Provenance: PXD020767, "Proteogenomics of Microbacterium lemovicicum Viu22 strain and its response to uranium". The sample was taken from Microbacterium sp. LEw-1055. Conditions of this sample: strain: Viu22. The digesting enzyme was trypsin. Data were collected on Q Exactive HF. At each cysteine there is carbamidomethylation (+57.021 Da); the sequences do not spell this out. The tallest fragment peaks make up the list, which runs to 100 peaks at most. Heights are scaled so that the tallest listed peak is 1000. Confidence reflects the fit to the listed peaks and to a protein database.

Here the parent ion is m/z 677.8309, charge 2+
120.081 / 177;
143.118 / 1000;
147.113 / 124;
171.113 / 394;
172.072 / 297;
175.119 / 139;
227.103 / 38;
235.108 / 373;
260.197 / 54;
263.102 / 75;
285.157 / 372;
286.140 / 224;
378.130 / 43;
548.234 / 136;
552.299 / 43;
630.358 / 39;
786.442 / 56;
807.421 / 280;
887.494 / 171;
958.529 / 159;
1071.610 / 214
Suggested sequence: AVDFDPSAYEIK [0.99]
Formula: C62H91N13O21; Theoretical neutral mass: 1353.6452 Da; Matched intensity: 66%; Bond coverage: 6 of 11; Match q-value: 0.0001; Observed mass: 1353.647 Da; Residues whose order the peaks leave open: A1-V2, F4-D5, P6-A8, Y9-E10
Fragment matches: 143.12 = a(2)+; 171.11 = b(2)+; 235.11 = internal-AY; 807.42 = y(7)+; 286.14 = b(3)+; 120.08 = immonium F; 548.23 = b(5)+; 147.11 = y(1)+; 263.10 = internal-DF; 260.20 = y(2)+; 378.13 = internal-DFD; 552.30 = y(4)+